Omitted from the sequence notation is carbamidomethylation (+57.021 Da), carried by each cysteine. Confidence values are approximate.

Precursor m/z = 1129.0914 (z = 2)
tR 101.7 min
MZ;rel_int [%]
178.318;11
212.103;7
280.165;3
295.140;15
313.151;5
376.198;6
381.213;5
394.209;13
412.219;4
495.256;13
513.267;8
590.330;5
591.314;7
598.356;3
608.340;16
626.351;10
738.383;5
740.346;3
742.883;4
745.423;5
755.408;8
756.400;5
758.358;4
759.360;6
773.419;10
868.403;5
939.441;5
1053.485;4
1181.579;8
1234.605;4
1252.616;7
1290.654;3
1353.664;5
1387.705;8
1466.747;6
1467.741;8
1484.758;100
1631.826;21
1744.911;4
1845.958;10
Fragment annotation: 745.423 = y7 | 1290.654 = y12 | 1387.705 = y13 +P | 1484.758 = y14 +P | 742.883 = y14²⁺ | 1631.826 = y15 +F | 1744.911 = y16 +L | 1845.958 = y17 +T | 212.103 = b2 +NP | 313.151 = b3 +T | 412.219 = b4 +V | 513.267 = b5 +T | 626.351 = b6 +L | 773.419 = b7 +F | 1466.747 = y14-H2O | 1467.741 = y14-NH3 | 295.140 = b3-H2O | 394.209 = b4-H2O | 495.256 = b5-H2O | 608.340 = b6-H2O | 755.408 = b7-H2O | 756.400 = b7-NH3 | 1252.616 = b12-H2O | 598.356 = a6
Call: NPTVTLFPPSSEELQANKATL (probable, 90%)
Modifications: none; Calculated mass: 2256.1638 Da; Matched intensity: 77%; Bonds covered: 9 of 20; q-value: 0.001; Order not shown by the fragments: N1-P2, S10-L14, Q15-L21

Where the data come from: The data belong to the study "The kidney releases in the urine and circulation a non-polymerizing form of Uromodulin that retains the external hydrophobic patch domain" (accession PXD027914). Sample: Homo sapiens. Experimental condition: method: Orbitrap Fusion Lumos, chymotrypsin digest, EThcD. Protein cleavage by chymotrypsin. Note that fragmentation was by HCD.